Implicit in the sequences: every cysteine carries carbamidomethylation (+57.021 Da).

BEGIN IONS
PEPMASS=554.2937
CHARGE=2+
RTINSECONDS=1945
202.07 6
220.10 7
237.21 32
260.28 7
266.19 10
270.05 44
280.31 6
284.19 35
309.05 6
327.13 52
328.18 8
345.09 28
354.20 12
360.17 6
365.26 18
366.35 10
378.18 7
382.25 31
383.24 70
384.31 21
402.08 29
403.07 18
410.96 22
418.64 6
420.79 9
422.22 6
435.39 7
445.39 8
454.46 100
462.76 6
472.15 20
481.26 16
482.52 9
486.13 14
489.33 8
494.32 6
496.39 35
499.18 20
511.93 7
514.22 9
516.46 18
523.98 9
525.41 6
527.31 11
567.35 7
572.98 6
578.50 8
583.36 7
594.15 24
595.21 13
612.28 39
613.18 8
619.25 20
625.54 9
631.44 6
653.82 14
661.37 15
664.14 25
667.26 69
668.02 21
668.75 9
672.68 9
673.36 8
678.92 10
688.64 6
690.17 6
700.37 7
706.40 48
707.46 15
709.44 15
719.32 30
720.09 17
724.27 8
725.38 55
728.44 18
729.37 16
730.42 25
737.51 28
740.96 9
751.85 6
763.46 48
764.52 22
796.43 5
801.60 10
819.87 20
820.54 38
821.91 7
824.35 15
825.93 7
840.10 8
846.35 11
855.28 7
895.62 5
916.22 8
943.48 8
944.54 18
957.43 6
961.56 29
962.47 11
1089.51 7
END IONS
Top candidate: [+27.9949]-GDSGGPLIVHK
Estimated probability: 90%
Mods: formylation on the N-terminus
Formula: C48H78N14O16
Explained intensity: 51%
Cleavages seen: 10 of 10
Protein: Complement factor B (CFB, P00751)
Measured neutral mass: 1106.573 Da
Residues the ladder does not order: none
Marked peaks: 266.19 is y2-H2O; 270.05 is b3-H2O; 284.19 is y2; 327.13 is b4-H2O; 345.09 is b4; 365.26 is y3-H2O; 382.25 is y7++; 383.24 is y3; 384.31 is y3 13C; 402.08 is b5; 410.96 is y8++; 454.46 is y9++; 481.26 is b6-H2O or b10++; 496.39 is y4; 499.18 is b6; 511.93 is y10++; 612.28 is b7; 613.18 is b7 13C; 706.40 is y6; 707.46 is y6 13C; 725.38 is b8; 763.46 is y7; 764.52 is y7 13C; 796.43 is a9; 820.54 is y8; 824.35 is b9; 943.48 is b10-H2O; 961.56 is b10; 962.47 is b10 13C

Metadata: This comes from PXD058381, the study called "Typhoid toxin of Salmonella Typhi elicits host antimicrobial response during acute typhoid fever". Organism of origin: Homo sapiens. Recorded for this sample: material: blood plasma, immunodepleted of 14 abundant proteins. The protease here was trypsin. Measured on LTQ Orbitrap Elite (CID). The fragment scans are low resolution (about ±0.5 m/z).